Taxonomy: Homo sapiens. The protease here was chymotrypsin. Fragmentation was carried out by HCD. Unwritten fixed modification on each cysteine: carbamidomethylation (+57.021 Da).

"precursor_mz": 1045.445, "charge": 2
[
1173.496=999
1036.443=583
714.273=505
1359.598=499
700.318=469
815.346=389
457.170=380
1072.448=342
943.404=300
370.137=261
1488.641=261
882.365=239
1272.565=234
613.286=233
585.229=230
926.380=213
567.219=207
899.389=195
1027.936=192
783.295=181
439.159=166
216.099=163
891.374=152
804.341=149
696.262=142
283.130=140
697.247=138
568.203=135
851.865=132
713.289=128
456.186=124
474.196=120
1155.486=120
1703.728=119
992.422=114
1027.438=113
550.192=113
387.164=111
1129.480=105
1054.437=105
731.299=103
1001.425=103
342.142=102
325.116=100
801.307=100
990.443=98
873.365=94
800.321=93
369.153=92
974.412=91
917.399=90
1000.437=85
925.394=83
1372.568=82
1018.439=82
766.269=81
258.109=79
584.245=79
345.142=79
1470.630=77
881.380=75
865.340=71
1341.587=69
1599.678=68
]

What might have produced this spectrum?
  QSGNSQESVTEQDSKDSTY (very high)

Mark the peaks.
283.130: y2 +TY
613.286: y5 +KDS
700.318: y6 +S
815.346: y7 +D
943.404: y8 +Q
1072.448: y9 +E
1173.496: y10 +T
1272.565: y11 +V
1359.598: y12 +S
1488.641: y13 +E
1703.728: y15 +SQ
216.099: b2 +QS
387.164: b4 +GN
474.196: b5 +S
731.299: b7 +QE
917.399: b9 +SV
1018.439: b10 +T
925.394: y8-H2O
926.380: y8-NH3
1054.437: y9-H2O
1155.486: y10-H2O
1341.587: y12-H2O
1470.630: y13-H2O
1599.678: y14-NH3
369.153: b4-H2O
370.137: b4-NH3
456.186: b5-H2O
457.170: b5-NH3
584.245: b6-H2O
585.229: b6-NH3
713.289: b7-H2O
714.273: b7-NH3
800.321: b8-H2O
801.307: b8-NH3
899.389: b9-H2O
1000.437: b10-H2O
1001.425: b10-NH3
1129.480: b11-H2O
1372.568: b13-H2O
851.865: b16-H2O(2+)
1036.443: prec-H2O(2+)
258.109: internal-QE
345.142: internal-SQE

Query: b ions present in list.
b2, b4, b5, b7, b9 and b10.

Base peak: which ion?
The peak at m/z 1173.496 is the ion y10, which here means the last 10 residues (TEQDSKDSTY), charge 1+.